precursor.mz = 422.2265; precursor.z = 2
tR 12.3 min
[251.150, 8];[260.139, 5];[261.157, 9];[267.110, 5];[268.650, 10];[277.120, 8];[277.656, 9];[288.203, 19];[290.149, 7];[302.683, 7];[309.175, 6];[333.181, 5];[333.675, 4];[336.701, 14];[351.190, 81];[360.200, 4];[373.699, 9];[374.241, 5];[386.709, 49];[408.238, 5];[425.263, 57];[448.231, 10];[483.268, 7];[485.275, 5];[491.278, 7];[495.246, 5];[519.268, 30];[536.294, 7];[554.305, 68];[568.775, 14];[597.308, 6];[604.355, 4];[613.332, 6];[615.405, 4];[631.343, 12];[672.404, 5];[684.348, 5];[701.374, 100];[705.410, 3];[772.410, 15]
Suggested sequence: AAFEHLR, almost certain
Modified residues: none | Elemental formula: C38H58N12O10 | Precursor error: -1.7 ppm | Explained intensity: 71% | Cleavages seen: 5 of 6 | Precursor neutral mass: 842.438 Da
Peaks accounted for:
* 251.150 = internal HL
* 267.110 = internal EH
* 268.650 = y4-H2O++
* 277.120 = internal FE
* 277.656 = y4++
* 288.203 = y2+
* 290.149 = b3+
* 351.190 = y5++
* 386.709 = y6++
* 408.238 = y3-NH3+
* 425.263 = y3+
* 536.294 = y4-H2O+
* 554.305 = y4+
* 684.348 = y5-NH3+
* 701.374 = y5+
* 772.410 = y6+

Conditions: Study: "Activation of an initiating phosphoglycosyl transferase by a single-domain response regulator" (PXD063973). Sample origin: Myxococcus xanthus DK 1622. The sample: strain: DK1622 background; material: cells. Digestion was done with trypsin. Fragment spectra were generated by HCD and measured on Orbitrap Exploris 480.